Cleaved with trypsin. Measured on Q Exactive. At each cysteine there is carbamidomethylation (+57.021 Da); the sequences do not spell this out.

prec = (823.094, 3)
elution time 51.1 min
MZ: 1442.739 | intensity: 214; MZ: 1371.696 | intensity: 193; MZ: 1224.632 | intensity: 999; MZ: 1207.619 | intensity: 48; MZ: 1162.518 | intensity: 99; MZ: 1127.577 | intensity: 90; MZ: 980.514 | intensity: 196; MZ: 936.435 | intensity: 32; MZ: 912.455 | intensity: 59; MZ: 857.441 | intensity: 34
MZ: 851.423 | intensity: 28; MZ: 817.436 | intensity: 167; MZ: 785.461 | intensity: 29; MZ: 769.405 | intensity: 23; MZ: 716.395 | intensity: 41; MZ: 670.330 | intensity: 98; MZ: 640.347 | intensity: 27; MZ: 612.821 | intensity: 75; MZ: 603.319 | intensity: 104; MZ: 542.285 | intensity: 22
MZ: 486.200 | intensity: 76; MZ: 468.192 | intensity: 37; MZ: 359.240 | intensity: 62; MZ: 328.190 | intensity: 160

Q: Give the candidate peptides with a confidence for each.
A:
* LDVVPGAMELAFPFYTLEDAIR (99%)

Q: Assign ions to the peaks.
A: 328.19 (b3); 359.24 (y3); 603.32 (y5); 612.82 (y10(2+)); 716.40 (y6); 769.41 (y13-18(2+)); 817.44 (y7); 912.46 (b9); 980.51 (y8); 1127.58 (y9); 1207.62 (y10-17); 1224.63 (y10); 1371.70 (y11); 1442.74 (y12)

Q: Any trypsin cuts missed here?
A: None.

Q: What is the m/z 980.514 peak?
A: That peak, m/z 980.514, is y8: the last 8 residues (YTLEDAIR), charge 1+.